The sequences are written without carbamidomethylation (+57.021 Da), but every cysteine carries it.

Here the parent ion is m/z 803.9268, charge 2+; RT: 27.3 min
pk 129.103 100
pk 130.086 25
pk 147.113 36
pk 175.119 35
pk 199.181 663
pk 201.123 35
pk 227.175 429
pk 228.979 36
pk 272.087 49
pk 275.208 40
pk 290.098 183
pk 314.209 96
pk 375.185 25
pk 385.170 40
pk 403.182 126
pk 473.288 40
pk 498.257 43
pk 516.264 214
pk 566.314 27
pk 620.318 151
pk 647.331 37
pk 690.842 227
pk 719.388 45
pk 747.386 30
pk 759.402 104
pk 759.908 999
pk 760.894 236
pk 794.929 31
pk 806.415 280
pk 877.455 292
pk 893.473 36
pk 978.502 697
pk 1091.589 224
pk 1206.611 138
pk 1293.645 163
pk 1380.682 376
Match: LLSSDITASVNCAKK [99%]
Monoisotopic mass: 1605.8396 Da
Precursor error: -0.3 ppm
Bonds covered: 12 of 14
Termini: one end was not made by the enzyme
Order not fixed by the main ion series: N11-A13
Fragment ions: y1-H2O at 129.103, y1-NH3 at 130.086, y1 at 147.113, a2 at 199.181, internal LS at 201.123, b2 at 227.175, internal SSD-H2O at 272.087, y2 at 275.208, internal SSD at 290.098, b3 at 314.209, internal LSSD at 403.182, b5-H2O at 498.257, b5 at 516.264, y5 at 620.318, y12 2+ at 647.331, y13 2+ at 690.842, y6 at 719.388, y14 2+ at 747.386, precursor-H2O 2+ at 794.929, y7 at 806.415, y8 at 877.455, y9 at 978.502, y10 at 1091.589, y11 at 1206.611, y12 at 1293.645, y13 at 1380.682

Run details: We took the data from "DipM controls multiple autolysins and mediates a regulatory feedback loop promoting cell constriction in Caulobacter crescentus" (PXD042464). The biological material was derived from Caulobacter vibrioides. Enzymatic digestion was performed using trypsin. Instrument = Q Exactive Plus; fragmentation = HCD.